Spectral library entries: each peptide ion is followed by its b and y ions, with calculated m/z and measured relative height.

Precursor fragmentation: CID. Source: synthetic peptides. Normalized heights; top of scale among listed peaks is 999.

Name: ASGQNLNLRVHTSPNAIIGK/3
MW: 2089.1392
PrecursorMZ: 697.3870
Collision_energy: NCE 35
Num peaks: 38
204.13 86 y2
308.19 43 y6++
317.22 157 y3
344.16 57 b4
430.30 29 y4
458.20 57 b5
477.76 57 b9++
501.34 43 y5
519.29 128 y10++
527.29 57 b10++
568.82 57 y11++
571.28 43 b6
595.82 542 b11++
615.38 14 y6
646.35 171 b12++
646.88 400 y12++
685.33 228 b7
689.86 114 b13++
712.44 243 y7
760.44 657 y14++
795.41 57 b15++
798.41 29 b8
799.47 371 y8
816.98 514 y15++
830.93 471 b16++
874.00 999 y16++
887.47 842 b17++
900.51 585 y9
938.03 86 y17++
944.01 799 b18++
954.51 143 b9
966.54 414 y18++
972.52 257 b19++
1037.57 143 y10
1053.58 200 b10
1136.64 29 y11
1292.74 14 y12
1378.72 14 b13

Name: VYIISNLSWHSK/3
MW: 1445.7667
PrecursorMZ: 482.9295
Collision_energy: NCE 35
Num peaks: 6
263.14 120 b2
376.22 30 b3
536.28 120 y9++
592.82 999 y10++
644.32 20 y5
674.36 150 y11++

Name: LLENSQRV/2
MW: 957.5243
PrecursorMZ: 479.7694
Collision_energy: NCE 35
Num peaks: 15
227.18 400 b2
274.19 100 y2
356.22 110 b3
366.69 70 y6++
402.25 100 y3
421.23 190 b7++
423.23 80 y7++
470.26 260 b4
489.28 140 y4
557.29 30 b5
603.32 340 y5
685.35 30 b6
732.36 999 y6
841.45 10 b7
845.45 50 y7

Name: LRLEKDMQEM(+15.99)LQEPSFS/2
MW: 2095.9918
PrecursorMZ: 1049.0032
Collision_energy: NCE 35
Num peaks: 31
437.20 406 y4
512.32 169 b4
566.25 68 y5
640.41 186 b5
694.30 51 y6
702.35 51 b11++
755.44 372 b6
766.38 102 b12++
793.35 51 y13++
807.39 68 y7
830.91 372 b13++
857.87 51 y14++
879.43 119 b14++
886.48 169 b7
914.41 102 y15++
922.95 119 b15++
954.42 68 y8
992.46 186 y16++
996.48 999 b16++
1014.54 322 b8
1083.47 17 y9
1143.58 288 b9
1211.52 51 y10
1290.62 169 b10
1342.57 85 y11
1403.70 152 b11
1457.59 17 y12
1531.76 356 b12
1585.69 85 y13
1660.80 965 b13
1827.81 17 y15

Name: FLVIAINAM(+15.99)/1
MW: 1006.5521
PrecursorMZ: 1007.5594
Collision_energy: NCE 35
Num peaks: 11
351.13 50 y3
360.23 50 b3
464.22 220 y4
473.31 60 b4
535.25 290 y5
544.35 739 b5
648.34 200 y6
657.43 759 b6
747.41 70 y7
771.48 290 b7
842.51 999 b8

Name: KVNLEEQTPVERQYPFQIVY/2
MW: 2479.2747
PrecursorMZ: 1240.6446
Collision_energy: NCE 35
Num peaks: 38
455.30 10 b4
522.29 10 y4
584.34 50 b5
712.38 10 b12++
713.38 60 b6
766.41 130 y6
776.41 10 b13++
820.43 10 y13++
841.44 80 b7
857.94 60 b14++
884.46 10 y14++
906.47 40 b15++
929.48 80 y7
942.49 210 b8
980.00 110 b16++
1013.50 20 y16++
1039.54 20 b9
1044.03 529 b17++
1057.54 20 y8
1070.04 40 y17++
1100.57 629 b18++
1127.06 20 y18++
1138.61 70 b10
1150.11 999 b19++
1176.60 40 y19++
1213.64 230 y9
1267.65 90 b11
1342.68 130 y10
1423.75 80 b12
1441.75 20 y11
1538.80 679 y12
1551.81 130 b13
1639.85 210 y13
1714.88 669 b14
1767.91 100 y14
1811.93 10 b15
1896.95 110 y15
1959.00 40 b16